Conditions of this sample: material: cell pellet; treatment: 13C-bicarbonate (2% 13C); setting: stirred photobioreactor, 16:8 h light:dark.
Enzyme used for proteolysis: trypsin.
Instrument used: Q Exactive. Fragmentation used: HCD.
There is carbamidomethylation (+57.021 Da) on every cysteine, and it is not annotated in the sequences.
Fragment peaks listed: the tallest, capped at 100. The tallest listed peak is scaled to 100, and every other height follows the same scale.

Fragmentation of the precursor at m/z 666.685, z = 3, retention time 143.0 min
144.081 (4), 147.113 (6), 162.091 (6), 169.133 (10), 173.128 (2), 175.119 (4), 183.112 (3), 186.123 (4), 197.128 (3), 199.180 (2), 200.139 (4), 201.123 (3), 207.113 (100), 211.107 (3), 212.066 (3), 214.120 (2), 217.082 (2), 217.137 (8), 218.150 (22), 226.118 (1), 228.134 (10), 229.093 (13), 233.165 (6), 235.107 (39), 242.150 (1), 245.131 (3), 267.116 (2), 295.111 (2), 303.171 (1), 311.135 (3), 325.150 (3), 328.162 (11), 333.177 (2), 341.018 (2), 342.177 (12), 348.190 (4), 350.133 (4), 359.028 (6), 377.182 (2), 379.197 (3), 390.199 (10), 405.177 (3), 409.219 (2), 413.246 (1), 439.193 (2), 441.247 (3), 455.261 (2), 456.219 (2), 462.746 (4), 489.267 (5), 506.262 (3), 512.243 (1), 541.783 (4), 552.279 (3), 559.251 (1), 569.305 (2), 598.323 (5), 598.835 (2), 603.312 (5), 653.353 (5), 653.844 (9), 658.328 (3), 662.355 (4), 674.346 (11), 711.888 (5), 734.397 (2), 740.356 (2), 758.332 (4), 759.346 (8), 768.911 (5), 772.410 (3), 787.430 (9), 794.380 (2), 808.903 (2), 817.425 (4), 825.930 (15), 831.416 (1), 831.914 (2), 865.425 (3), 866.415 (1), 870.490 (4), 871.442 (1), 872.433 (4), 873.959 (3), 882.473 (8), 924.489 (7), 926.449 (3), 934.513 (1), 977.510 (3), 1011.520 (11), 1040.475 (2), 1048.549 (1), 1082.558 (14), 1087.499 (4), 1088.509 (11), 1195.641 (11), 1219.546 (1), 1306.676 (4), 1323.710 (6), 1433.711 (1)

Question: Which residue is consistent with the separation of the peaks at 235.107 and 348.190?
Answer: Gap: 113.083 | Match: leucine or isoleucine (L/I) | Residue mass: 113.084

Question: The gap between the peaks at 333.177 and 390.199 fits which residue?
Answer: The gap amounts to 57.022; the matching residue is glycine (G) at residue mass 57.021.

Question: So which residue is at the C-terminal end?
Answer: K, that is, lysine.

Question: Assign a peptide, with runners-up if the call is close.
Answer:
* SFINNVQLASHLANVGDAK: 99%

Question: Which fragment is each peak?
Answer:
y1	147.113
internal-NV-CO	186.123
y2-H2O	200.139
y2-NH3	201.123
a2	207.113
internal-NV	214.120
y2	218.150
internal-IN	228.134
internal-NN	229.093
b2	235.107
internal-QL	242.150
internal-NNV	328.162
y3	333.177
internal-INN	342.177
b3	348.190
y4	390.199
internal-LASH	409.219
internal-INNV	441.247
internal-NVQL	455.261
internal-NNVQ	456.219
y9^2+	462.746
y5	489.267
y10^2+	506.262
y11^2+	541.783
b5-NH3	559.251
y12^2+	598.323
y6	603.312
y13-H2O^2+	653.353
b12-H2O^2+	653.844
y13^2+	662.355
y7	674.346
y14^2+	711.888
y15^2+	768.911
y8	787.430
y16-NH3^2+	817.425
y16^2+	825.930
y17-NH3^2+	873.959
y17^2+	882.473
y9	924.489
y10	1011.520
y11	1082.558
y12	1195.641
y13	1323.710

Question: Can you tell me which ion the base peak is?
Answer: The signal at m/z 207.113 corresponds to a2, namely the first 2 residues (SF), charge 1+, minus CO.

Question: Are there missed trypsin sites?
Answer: Count: 0.

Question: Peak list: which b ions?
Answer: b2 and b3.

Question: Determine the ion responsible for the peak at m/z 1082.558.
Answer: The peak at m/z 1082.558 comes from y11, that is, the last 11 residues (ASHLANVGDAK), charge 1+.